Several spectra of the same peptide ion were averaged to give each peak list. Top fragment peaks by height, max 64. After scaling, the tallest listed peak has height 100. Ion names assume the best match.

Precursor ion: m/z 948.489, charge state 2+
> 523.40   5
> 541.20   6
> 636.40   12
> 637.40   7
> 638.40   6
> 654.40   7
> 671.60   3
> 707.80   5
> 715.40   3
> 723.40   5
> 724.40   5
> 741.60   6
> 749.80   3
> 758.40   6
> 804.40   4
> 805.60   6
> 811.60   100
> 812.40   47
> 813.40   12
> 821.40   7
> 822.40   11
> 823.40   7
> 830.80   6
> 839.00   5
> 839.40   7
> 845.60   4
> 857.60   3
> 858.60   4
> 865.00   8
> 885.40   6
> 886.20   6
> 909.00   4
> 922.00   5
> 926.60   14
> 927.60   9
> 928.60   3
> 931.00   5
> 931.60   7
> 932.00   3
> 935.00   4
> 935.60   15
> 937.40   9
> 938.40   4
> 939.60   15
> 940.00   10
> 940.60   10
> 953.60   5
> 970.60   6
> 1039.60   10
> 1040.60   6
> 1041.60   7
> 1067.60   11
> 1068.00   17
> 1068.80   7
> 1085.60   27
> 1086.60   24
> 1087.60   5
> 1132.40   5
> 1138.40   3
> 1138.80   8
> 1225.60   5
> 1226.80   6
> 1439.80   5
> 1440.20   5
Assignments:
* 541.20 = b6-17
* 654.40 = b7-17
* 671.60 = b7
* 741.60 = b8-17
* 758.40 = b8
* 811.60 = y7
* 812.40 = y7+i
* 839.40 = b9-18
* 857.60 = b9
* 926.60 = y8
* 927.60 = y8+i
* 939.60 = precursor-18^2
* 953.60 = b10-17
* 970.60 = b10
* 1039.60 = y9
* 1040.60 = y9+i
* 1067.60 = b11-18
* 1085.60 = b11
* 1138.80 = y10
* 1439.80 = y13
What it could be:
  QAAGETLSVIDPPDVLDR (probable, 90%)
Molecular formula: C81H134N22O30 | Intensity explained: 50% | Backbone bonds with an ion: 6 of 17 | Order not shown by the fragments: Q1-E5, T6-L7, P12-R18

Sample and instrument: Sample source (organism): Danio rerio. Peptide fragmentation: CID. Fragment tolerance: 0.5 m/z.